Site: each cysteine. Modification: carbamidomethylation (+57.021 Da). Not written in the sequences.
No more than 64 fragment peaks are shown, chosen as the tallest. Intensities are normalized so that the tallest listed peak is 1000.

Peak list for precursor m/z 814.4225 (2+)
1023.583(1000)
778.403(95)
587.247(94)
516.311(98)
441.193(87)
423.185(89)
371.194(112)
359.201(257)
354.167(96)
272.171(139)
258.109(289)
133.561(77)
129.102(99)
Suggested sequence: QELSM(ox)PPAIEAAQVK, high, 90%
Elemental formula: C70H118N18O24S; Calculated monoisotopic mass: 1626.8287 Da; Error: +1.1 ppm; Share of listed intensity explained: 74%; Bond coverage: 4 of 14; Protein match: Pyruvate dehydrogenase [ubiquinone] (poxB, A0A4Y4B5I4); Position in protein: 530-544; Neutral mass: 1626.830 Da; Residues whose order the peaks leave open: Q1-E2, S4-M5, P6-E10, A11-K15
Identified fragments:
y1-H2O: 129.10
b2: 258.11
b3-NH3: 354.17
b3: 371.19
b4-NH3: 441.19
y5: 516.31
b5-H2O: 587.25
y10: 1023.58

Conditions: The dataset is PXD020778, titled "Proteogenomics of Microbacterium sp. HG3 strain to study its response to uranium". In terms of species, the sample is from Microbacterium sp. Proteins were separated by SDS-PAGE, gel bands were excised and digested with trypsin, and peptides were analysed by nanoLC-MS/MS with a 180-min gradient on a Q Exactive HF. Experimental condition: strain: HG3. The proteins were cleaved with trypsin. The mass spectrometer was Q Exactive HF.